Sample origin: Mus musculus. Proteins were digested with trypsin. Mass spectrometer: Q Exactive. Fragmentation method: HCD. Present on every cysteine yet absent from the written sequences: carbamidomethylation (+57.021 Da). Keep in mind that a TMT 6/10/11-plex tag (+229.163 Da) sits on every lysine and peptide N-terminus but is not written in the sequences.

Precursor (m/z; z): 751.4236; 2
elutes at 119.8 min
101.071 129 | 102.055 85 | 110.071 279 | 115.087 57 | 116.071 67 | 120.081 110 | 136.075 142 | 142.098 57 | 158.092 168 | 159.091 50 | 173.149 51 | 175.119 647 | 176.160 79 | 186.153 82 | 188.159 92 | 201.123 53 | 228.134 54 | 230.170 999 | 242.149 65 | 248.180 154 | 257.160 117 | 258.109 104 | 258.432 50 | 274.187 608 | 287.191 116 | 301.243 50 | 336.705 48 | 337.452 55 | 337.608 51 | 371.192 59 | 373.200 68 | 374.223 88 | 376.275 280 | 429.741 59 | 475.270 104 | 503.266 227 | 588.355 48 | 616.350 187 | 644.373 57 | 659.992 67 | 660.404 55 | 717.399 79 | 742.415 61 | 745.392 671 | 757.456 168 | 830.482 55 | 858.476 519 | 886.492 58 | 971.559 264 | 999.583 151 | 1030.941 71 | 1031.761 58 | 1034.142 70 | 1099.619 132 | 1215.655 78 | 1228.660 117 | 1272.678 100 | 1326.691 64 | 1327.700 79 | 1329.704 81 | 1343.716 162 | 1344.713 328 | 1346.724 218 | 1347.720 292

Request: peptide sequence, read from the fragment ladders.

The precursor ion at m/z 751.4236 carries charge 2+, so its neutral mass is 1500.833 Da.

y series from the C-terminal end, starting value H2O + H+ (19.018):
y1 175.119: +156.101 = R
y2 274.187: +99.068 = V
y? 644.373: +370.186 = an unread stretch
y? 757.456: +113.083 = L/I
y? 886.492: +129.036 = E
y? 999.583: +113.091 = L/I
y? 1215.655: +216.072 = perhaps D + T, or E + S (order unknown)
Between the last y ion and the whole peptide (MH+): 286.18 = G with the terminal +229.16

b ladder from the N-terminus, baseline proton = 1.007:
b1 287.191: +286.184 = G with the terminal +229.16
b2 374.223: +87.032 = S
b3 503.266: +129.043 = E
b4 616.350: +113.084 = L/I
b5 745.392: +129.042 = E
b6 858.476: +113.084 = L/I
b7 971.559: +113.083 = L/I
b8 1099.619: +128.060 = Q
b9 1228.660: +129.041 = E
What remains between the final b ion and the whole peptide (MH+, less water)? 255.17 = perhaps R + V (order unknown)

The peptide assignment is GSELELLQEVR, for which the calculated mass is 1500.835 Da. The steps do not tell L from I, so the letters chosen there are not shown by the ladders.

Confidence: 99%
What each peak is:
m/z 101.071: imm Q
m/z 102.055: imm E
m/z 158.092: y1-NH3+
m/z 175.119: y1+
m/z 230.170: tag ion
m/z 242.149: int. LQ
m/z 257.160: y2-NH3+
m/z 258.109: int. QE
m/z 274.187: y2+
m/z 287.191: b1+
m/z 371.192: int. LQE
m/z 374.223: b2+
m/z 475.270: a3+
m/z 503.266: b3+
m/z 588.355: a4+
m/z 616.350: b4+
m/z 644.373: y5+
m/z 717.399: a5+
m/z 742.415: precursor-H2O++
m/z 745.392: b5+
m/z 757.456: y6+
m/z 830.482: a6+
m/z 858.476: b6+
m/z 886.492: y7+
m/z 971.559: b7+
m/z 999.583: y8+
m/z 1099.619: b8+
m/z 1215.655: y10+
m/z 1228.660: b9+